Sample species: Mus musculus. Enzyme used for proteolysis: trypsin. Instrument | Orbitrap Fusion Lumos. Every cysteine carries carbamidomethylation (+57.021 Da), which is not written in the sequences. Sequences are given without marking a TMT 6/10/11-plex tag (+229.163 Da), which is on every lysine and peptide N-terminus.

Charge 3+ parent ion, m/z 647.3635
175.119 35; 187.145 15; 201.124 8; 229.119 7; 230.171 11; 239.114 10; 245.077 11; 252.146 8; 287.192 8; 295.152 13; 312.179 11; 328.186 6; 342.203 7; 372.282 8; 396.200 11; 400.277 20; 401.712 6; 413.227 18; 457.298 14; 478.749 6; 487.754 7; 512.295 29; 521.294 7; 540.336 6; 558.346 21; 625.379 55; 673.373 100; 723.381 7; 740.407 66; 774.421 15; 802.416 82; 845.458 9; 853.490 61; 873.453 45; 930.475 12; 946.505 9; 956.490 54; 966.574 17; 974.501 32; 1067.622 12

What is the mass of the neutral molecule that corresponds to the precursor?
It is 1939.069 Da, since (m/z − 1.00728) × 3 gives that value.

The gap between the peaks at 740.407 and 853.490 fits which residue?
Between the peaks lies a gap of 113.083, matching leucine or isoleucine (L/I), for which the residue mass is 113.084.

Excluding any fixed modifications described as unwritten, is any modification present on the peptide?
Modifications to report: none.

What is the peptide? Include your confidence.
GIGTDEATIIDIVTHR
Chance of being right: 99%

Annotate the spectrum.
175.119 → y1
201.124 → internal VT
229.119 → internal ID
230.171 → intact tag
239.114 → internal TH
245.077 → internal DE
287.192 → b1
295.152 → y2-NH3
312.179 → y2
328.186 → internal DIV
342.203 → internal IID
372.282 → a2
396.200 → y3-NH3
400.277 → b2
413.227 → y3
457.298 → b3
512.295 → y4
540.336 → b4-H2O
558.346 → b4
625.379 → y5
673.373 → b5
723.381 → y6-NH3
740.407 → y6
774.421 → a6
802.416 → b6
845.458 → a7
853.490 → y7
873.453 → b7
946.505 → a8
956.490 → b8-H2O
966.574 → y8
974.501 → b8
1067.622 → y9